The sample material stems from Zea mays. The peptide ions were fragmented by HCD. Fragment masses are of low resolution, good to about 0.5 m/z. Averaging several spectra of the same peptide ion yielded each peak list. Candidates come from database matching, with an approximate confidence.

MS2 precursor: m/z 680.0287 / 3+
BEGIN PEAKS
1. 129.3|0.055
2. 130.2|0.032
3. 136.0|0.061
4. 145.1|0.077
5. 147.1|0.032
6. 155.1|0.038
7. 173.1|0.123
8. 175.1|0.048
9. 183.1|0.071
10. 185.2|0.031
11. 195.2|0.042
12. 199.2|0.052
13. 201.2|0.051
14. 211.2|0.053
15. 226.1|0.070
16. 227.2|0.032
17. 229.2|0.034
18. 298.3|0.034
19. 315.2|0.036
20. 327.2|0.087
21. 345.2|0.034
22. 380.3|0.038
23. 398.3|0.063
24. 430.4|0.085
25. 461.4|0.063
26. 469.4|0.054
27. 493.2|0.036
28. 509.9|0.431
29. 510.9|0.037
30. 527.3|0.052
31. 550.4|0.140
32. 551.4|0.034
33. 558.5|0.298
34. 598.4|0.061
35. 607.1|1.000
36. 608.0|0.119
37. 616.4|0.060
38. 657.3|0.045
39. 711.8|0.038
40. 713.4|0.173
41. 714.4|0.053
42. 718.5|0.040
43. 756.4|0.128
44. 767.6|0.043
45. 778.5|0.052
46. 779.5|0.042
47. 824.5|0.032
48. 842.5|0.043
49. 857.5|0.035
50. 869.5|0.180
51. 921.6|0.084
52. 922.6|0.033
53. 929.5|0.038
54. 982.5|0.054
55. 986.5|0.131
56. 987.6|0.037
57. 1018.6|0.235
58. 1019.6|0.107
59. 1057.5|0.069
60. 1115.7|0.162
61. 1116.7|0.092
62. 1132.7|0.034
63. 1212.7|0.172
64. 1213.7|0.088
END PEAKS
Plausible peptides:
1. TAATAAEPLPPPPAHADLAAR - firm, 99%
Modified residues: none
Theoretical neutral mass: 2037.0643 Da
Intensity explained: 66%
Order taken from the database: T1-A2, A3-T4, A5-P8, A14-D17, L18-A20
Peak identities:
BEGIN PEAKS
1. 129.3|0.055 "none"
2. 130.2|0.032 "none"
3. 136.0|0.061 "none"
4. 145.1|0.077 "a2"
5. 147.1|0.032 "none"
6. 155.1|0.038 "b2-H2O"
7. 173.1|0.123 "b2"
8. 175.1|0.048 "y1"
9. 183.1|0.071 "none"
10. 185.2|0.031 "none"
11. 195.2|0.042 "none"
12. 199.2|0.052 "none"
13. 201.2|0.051 "none"
14. 211.2|0.053 "none"
15. 226.1|0.070 "b3-H2O"
16. 227.2|0.032 "none"
17. 229.2|0.034 "y2-NH3"
18. 298.3|0.034 "none"
19. 315.2|0.036 "none"
20. 327.2|0.087 "b4-H2O"
21. 345.2|0.034 "b4"
22. 380.3|0.038 "none"
23. 398.3|0.063 "b5-H2O"
24. 430.4|0.085 "y4"
25. 461.4|0.063 "y9 2+"
26. 469.4|0.054 "none"
27. 493.2|0.036 "none"
28. 509.9|0.431 "y10 2+"
29. 510.9|0.037 "none"
30. 527.3|0.052 "y5-H2O"
31. 550.4|0.140 "b12-H2O 2+"
32. 551.4|0.034 "none"
33. 558.5|0.298 "y11 2+"
34. 598.4|0.061 "none"
35. 607.1|1.000 "y12 2+"
36. 608.0|0.119 "none"
37. 616.4|0.060 "none"
38. 657.3|0.045 "none"
39. 711.8|0.038 "none"
40. 713.4|0.173 "b8"
41. 714.4|0.053 "b8 13C"
42. 718.5|0.040 "none"
43. 756.4|0.128 "none"
44. 767.6|0.043 "none"
45. 778.5|0.052 "none"
46. 779.5|0.042 "none"
47. 824.5|0.032 "y8"
48. 842.5|0.043 "none"
49. 857.5|0.035 "none"
50. 869.5|0.180 "none"
51. 921.6|0.084 "y9"
52. 922.6|0.033 "y9 13C"
53. 929.5|0.038 "none"
54. 982.5|0.054 "none"
55. 986.5|0.131 "none"
56. 987.6|0.037 "none"
57. 1018.6|0.235 "y10"
58. 1019.6|0.107 "y10 13C"
59. 1057.5|0.069 "none"
60. 1115.7|0.162 "y11"
61. 1116.7|0.092 "y11 13C"
62. 1132.7|0.034 "none"
63. 1212.7|0.172 "y12"
64. 1213.7|0.088 "y12 13C"
END PEAKS